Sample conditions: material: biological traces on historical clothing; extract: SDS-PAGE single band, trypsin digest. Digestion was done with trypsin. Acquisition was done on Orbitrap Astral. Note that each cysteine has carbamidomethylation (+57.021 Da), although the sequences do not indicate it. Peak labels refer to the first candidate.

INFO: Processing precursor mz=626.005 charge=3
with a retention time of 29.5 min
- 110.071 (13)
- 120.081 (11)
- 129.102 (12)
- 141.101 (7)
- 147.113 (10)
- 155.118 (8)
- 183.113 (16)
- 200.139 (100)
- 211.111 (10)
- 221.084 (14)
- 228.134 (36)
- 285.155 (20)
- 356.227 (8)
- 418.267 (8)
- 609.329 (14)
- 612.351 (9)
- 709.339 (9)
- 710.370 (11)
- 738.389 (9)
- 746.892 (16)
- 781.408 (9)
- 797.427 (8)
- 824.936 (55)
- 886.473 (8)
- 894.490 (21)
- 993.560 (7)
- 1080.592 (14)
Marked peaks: y1 (147.11), y4 (418.27), y6 (710.37), y7 (781.41), y8 (894.49), y9 (993.56), y10 (1080.59), y11^2 (609.33), y14^2 (746.89), y16^2 (824.94), b2 (228.13), b3 (285.16), y1-18 (129.10), a2 (200.14), imm(H) (110.07), imm(F) (120.08)
Assignment: NLGVGFAHSVIAYEASLK
Est. probability: 0.99
Not ruled out: none in contention
Molecular formula: C86H134N22O25; Bond coverage: 11 of 17; Residues whose order the peaks leave open: N1-L2, G5-A7, Y13-E14, A15-L17